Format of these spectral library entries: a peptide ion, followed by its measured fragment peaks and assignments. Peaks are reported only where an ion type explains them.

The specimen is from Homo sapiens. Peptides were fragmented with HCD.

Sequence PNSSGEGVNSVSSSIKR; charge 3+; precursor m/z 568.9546
175.119|220 [y1]  212.103|184 [b2]  244.092|33 [internal GEG]  252.168|31 [y4++]  271.141|34 [a3]  295.685|30 [y5++]  299.133|55 [b3]  339.200|73 [y6++]
369.140|31 [b4-NH3]  388.731|37 [y7++]  489.270|50 [y9++]  503.328|52 [y4]  567.315|43 [y11++]  572.228|51 [b6]  590.360|193 [y5]  611.238|55 [b7-H2O]
629.253|142 [b7]  660.354|72 [y13++]  677.393|999 [y6]  728.314|64 [b8]  747.378|156 [y15++]  776.456|221 [y7]  804.401|46 [y16++]  863.490|150 [y8]
911.380|59 [b10-H2O]  960.516|54 [y9-NH3]  977.532|167 [y9]
Probability correct: 99%

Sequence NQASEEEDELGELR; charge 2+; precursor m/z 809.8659
101.071|117 [imm(Q)]  102.055|254 [imm(E)]  158.092|56 [y1-NH3]  159.076|73 [internal AS]  175.119|460 [y1]  187.072|126 [internal GE]  199.071|154 [internal SE-H2O]  215.139|156 [internal EL-CO]
217.081|206 [internal SE]  226.082|683 [b2-NH3]  227.067|61 [internal ED-H2O]  231.096|75 [internal EE-CO]  241.082|120 [internal EE-H2O]  243.109|999 [b2]  243.133|100 [internal EL]  245.076|130 [internal ED]
259.092|130 [internal EE]  271.176|64 [y2-NH3]  288.203|400 [y2]  297.119|196 [b3-NH3]  314.145|354 [b3]  474.268|283 [y4]  587.352|244 [y5]  716.394|420 [y6]
831.423|349 [y7]  960.465|382 [y8]  1089.505|430 [y9]  1200.541|116 [y10-H2O]  1218.549|307 [y10]  1287.572|65 [y11-H2O]  1288.579|65 [y11-H2O M+1]  1305.580|723 [y11]
1358.606|83 [y12-H2O]  1376.618|715 [y12]
Probability correct: 99%

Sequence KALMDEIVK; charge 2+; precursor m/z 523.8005
129.102|999 [y1-H2O]  130.086|183 [y1-NH3]  147.113|461 [y1]  182.129|51 [b2-H2O]  183.113|117 [b2-NH3]  200.139|42 [b2]  228.171|32 [y2-H2O]  243.135|22 [internal EI]
245.077|43 [internal DE]  246.182|199 [y2]  295.214|26 [b3-H2O]  313.222|41 [b3]  358.161|48 [internal DEI]  359.264|47 [y3]  360.160|38 [internal LMD]  376.117|93 [internal MDE]
444.264|33 [b4]  488.310|152 [y4]  489.200|187 [internal LMDE]  515.287|302 [prec-NH3++]  559.292|47 [b5]  603.338|93 [y5]  670.316|34 [b6-H2O]  688.337|201 [b6]
734.376|253 [y6]  801.421|265 [b7]  847.460|550 [y7]  872.487|31 [a8]  900.488|85 [b8]  918.496|797 [y8]
Probability correct: 99%

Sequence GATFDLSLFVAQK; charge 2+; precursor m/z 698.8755
101.071|283 [a2]  120.081|999 [imm(F)]  129.066|153 [b2]  129.102|292 [y1-H2O]  130.086|126 [y1-NH3]  147.113|256 [y1]  173.128|192 [internal LS-CO]  200.103|97 [internal AQ]
201.123|179 [internal LS]  212.103|293 [b3-H2O]  221.128|367 [internal TF-CO]  230.114|470 [b3]  231.113|84 [internal TF-H2O]  249.123|147 [internal TF]  257.160|57 [y2-H2O]  258.144|217 [y2-NH3]
261.158|49 [internal LF]  263.102|137 [internal FD]  275.171|177 [y2]  346.140|118 [internal TFD-H2O]  346.208|601 [y3]  348.193|105 [internal SLF]  359.172|58 [b4-H2O]  364.151|301 [internal TFD]
445.275|310 [y4]  474.197|145 [b5-H2O]  575.321|42 [y5-NH3]  592.348|330 [y5]  626.330|37 [y11-NH3++]  705.435|226 [y6]  792.460|688 [y7]  905.543|338 [y8]
1003.540|55 [y9-NH3]  1020.572|672 [y9]  1167.640|232 [y10]  1268.687|42 [y11]
Probability correct: 99%